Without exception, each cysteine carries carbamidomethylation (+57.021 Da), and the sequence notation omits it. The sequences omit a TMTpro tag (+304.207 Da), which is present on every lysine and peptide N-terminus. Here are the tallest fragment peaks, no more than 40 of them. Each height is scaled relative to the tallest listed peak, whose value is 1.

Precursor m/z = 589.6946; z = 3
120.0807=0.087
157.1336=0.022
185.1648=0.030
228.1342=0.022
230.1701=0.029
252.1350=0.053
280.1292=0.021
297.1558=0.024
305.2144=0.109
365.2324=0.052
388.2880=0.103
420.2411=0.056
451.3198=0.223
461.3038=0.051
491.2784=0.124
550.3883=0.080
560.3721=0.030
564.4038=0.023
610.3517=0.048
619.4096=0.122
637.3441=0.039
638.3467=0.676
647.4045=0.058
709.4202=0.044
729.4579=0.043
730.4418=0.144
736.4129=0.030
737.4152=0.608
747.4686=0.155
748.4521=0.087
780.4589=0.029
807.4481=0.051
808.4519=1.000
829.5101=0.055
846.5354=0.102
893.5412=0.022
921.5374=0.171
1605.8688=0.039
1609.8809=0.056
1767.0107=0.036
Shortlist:
* DAFVAIVQS(-h2o)VK	0.90
Mods: dehydration on S9
Chemical formula: C70[13C]14H137N15[15N]4O21
Precursor error: +1.8 ppm
Bond coverage: 10 of 10
Measured neutral mass: 1766.062 Da
Order not shown by the fragments: none
Ion assignments:
* 120.0807 = imm. F
* 228.1342 = int VQ
* 297.1558 = int VQS(-h2o)
* 305.2144 = whole tag
* 365.2324 = y4-H2O++
* 420.2411 = b1
* 451.3198 = y1
* 491.2784 = b2
* 550.3883 = y2
* 610.3517 = a3
* 619.4096 = y3
* 638.3467 = b3
* 709.4202 = a4
* 729.4579 = y4-H2O
* 730.4418 = y4-NH3
* 737.4152 = b4
* 747.4686 = y4
* 780.4589 = a5
* 808.4519 = b5
* 829.5101 = y5-NH3
* 846.5354 = y5
* 893.5412 = a6
* 921.5374 = b6

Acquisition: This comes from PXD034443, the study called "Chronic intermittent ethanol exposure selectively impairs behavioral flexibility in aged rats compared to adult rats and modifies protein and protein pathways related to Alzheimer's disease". The sample was prepared from Rattus norvegicus. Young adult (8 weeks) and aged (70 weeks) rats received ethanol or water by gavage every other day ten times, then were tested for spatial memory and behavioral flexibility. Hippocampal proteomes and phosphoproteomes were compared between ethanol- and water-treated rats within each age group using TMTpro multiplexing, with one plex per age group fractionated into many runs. Sample details: material: hippocampus; time: aged (70 weeks old at start); tmt mix: ethanol gavage and water gavage rats; fraction: 5. The proteins had been digested by trypsin. Instrument = Q Exactive HF.